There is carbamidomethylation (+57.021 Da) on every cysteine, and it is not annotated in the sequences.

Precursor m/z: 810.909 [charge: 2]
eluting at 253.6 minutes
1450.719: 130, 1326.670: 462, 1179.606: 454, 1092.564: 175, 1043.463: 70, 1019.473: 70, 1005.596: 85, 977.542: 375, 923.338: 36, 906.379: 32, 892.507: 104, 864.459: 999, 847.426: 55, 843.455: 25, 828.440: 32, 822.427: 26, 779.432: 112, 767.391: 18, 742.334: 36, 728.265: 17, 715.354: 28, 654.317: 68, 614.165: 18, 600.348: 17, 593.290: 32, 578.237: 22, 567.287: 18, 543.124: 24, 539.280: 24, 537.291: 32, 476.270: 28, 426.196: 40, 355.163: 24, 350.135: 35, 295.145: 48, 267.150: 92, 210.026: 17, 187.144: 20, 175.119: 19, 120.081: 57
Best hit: FFFSDLPLSQYTR
Posterior probability: 0.99
Runners-up: none close
PTMs: none; Calculated monoisotopic mass: 1619.7984 Da; Bond coverage: 8 of 12; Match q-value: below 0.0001; From protein: ATP-dependent RNA helicase (BN1205_103720, B9QJM1); Residues: 137-149; Species: Toxoplasma gondii; Residues the ladder does not order: P7-L8, Q10-T12
Assignments:
120.081 → immonium F
175.119 → y1
267.150 → a2
295.145 → b2
350.135 → internal FSD
567.287 → y4
654.317 → y5
847.426 → y7-NH3
864.459 → y7
977.542 → y8
1092.564 → y9
1179.606 → y10
1326.670 → y11

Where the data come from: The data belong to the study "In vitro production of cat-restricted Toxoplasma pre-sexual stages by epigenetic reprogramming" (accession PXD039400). Species in the dataset: Homo sapiens and Toxoplasma gondii RH. Sample conditions: strain: RH AP2XII-1 mAID / AP2XI-2 mAID; material: infected human foreskin fibroblast cells; genotype: AP2XII-1 and AP2XI-2 conditional double knockdown (auxin-inducible degron); treatment: indole-3-acetic acid (AP2 depletion); time: 48 h; medium: DMEM with 10% fetal bovine serum. Cleavage enzyme: trypsin. The spectra were recorded on Q Exactive HF.